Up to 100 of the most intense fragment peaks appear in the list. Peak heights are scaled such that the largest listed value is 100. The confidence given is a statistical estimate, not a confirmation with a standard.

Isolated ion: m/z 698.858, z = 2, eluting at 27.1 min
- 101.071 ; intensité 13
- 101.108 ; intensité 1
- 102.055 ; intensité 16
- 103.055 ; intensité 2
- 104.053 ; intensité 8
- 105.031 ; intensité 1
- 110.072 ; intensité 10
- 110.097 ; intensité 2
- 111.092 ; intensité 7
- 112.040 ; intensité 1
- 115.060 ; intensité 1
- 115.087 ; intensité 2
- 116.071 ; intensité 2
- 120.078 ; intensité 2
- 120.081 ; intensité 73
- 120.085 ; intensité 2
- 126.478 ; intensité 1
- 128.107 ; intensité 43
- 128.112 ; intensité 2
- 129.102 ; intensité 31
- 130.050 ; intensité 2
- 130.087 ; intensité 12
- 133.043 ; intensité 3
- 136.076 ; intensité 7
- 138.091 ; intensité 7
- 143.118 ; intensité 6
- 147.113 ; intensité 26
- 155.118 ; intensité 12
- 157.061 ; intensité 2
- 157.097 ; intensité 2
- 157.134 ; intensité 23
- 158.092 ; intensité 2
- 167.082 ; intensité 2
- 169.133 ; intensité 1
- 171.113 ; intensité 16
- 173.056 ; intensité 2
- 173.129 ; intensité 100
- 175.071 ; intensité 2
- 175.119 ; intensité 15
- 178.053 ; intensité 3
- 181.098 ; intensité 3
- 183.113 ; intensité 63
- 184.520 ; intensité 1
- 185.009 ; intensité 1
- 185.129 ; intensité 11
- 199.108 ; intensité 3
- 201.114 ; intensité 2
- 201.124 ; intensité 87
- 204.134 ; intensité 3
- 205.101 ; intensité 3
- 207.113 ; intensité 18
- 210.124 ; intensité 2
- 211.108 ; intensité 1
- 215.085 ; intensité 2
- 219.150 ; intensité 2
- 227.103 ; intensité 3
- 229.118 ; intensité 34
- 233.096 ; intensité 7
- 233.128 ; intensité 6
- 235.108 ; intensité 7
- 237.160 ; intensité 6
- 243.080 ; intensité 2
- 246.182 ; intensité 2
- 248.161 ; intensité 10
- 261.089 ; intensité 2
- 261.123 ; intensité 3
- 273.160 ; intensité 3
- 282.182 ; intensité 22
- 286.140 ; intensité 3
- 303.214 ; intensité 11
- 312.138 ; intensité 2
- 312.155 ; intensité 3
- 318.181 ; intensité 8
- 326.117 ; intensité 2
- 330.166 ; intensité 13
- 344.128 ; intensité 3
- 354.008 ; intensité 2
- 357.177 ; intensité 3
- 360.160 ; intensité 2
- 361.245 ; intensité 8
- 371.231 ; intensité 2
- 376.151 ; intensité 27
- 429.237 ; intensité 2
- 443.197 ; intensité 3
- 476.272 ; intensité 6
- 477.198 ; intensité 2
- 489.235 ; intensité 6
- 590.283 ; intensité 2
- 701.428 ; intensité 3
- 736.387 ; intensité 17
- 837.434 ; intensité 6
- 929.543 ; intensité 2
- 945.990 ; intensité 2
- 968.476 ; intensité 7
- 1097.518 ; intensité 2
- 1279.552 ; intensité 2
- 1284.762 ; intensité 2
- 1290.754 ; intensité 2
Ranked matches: {"VTVEMTPYDLTK": "secure"}
Formula: C62H101N13O21S
Cleavages seen: 9 of 11
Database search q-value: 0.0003
From protein: Translation initiation factor IF-1 (infA, A0A191W388)
Position in protein: 53-64
Organism: Vibrio anguillarum
Ion assignments: 147.113 = y1; 248.161 = y2; 361.245 = y3; 476.272 = y4; 736.387 = y6; 837.434 = y7; 968.476 = y8; 1097.518 = y9; 201.124 = b2; 429.237 = b4; 129.102 = y1-H2O; 130.087 = y1-NH3; 590.283 = y10-NH3(2+); 183.113 = b2-H2O; 282.182 = b3-H2O; 173.129 = a2; 171.113 = internal TP-CO; 181.098 = internal TP-H2O; 199.108 = internal TP; 205.101 = internal MT-CO; 211.108 = internal VE-H2O; 215.085 = internal MT-H2O; 229.118 = internal VE; 233.096 = internal MT; 233.128 = internal PY-CO; 243.080 = internal EM-H2O; 261.089 = internal EM; 261.123 = internal PY; 312.155 = internal TVE-H2O; 330.166 = internal TVE; 360.160 = internal VEM; 376.151 = internal PYD; 477.198 = internal TPYD; 489.235 = internal PYDL; 101.108 = immonium K; 102.055 = immonium E; 104.053 = immonium M; 136.076 = immonium Y

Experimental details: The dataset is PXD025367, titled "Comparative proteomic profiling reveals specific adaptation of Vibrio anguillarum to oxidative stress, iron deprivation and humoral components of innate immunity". Derived from Vibrio anguillarum. The digestion used trypsin. Spectra from Q Exactive, fragmentation method HCD.